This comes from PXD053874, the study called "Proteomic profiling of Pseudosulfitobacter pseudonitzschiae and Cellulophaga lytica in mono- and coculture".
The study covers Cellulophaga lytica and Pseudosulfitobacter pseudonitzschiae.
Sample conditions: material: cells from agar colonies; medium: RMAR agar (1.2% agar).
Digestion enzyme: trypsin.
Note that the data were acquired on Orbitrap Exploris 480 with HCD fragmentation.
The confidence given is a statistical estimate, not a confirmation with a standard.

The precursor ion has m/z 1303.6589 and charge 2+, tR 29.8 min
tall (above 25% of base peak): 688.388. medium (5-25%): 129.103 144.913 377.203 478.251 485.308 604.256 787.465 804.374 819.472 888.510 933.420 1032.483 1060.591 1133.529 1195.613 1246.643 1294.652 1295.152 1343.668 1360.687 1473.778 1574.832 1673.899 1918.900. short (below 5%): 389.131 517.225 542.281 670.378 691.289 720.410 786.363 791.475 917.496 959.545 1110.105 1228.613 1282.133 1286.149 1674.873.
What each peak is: 377.203 [y3] | 478.251 [y4] | 688.388 [y6] | 787.465 [y7] | 888.510 [y8] | 959.545 [y9] | 1060.591 [y10] | 1246.643 [y12] | 1360.687 [y13] | 1473.778 [y14] | 1574.832 [y15] | 1673.899 [y16] | 1195.613 [y23²⁺] | 389.131 [b4] | 517.225 [b5] | 604.256 [b6] | 691.289 [b7] | 804.374 [b8] | 933.420 [b9] | 1032.483 [b10] | 1133.529 [b11] | 1918.900 [b19] | 129.103 [y1-H2O] | 670.378 [y6-H2O] | 1343.668 [y13-NH3] | 786.363 [b8-H2O] | 1228.613 [b12-H2O] | 1294.652 [prec-H2O²⁺] | 1295.152 [prec-NH3²⁺] | 542.281 [PLTTE internal]
Peptide candidates:
1. TDGDKSSLEVTLNGETATVPLTTEK | near certain, 99%
Modified residues: none
Elemental formula: C109H184N28O45
Share of listed intensity explained: 85%
Backbone bonds with an ion: 18 of 24
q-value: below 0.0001
Protein's organism: Cellulophaga lytica
Observed mass: 2605.303 Da
Stretches of unproven order: T1-D2, G3-D4, G14-E15, P20-L21, T23-K25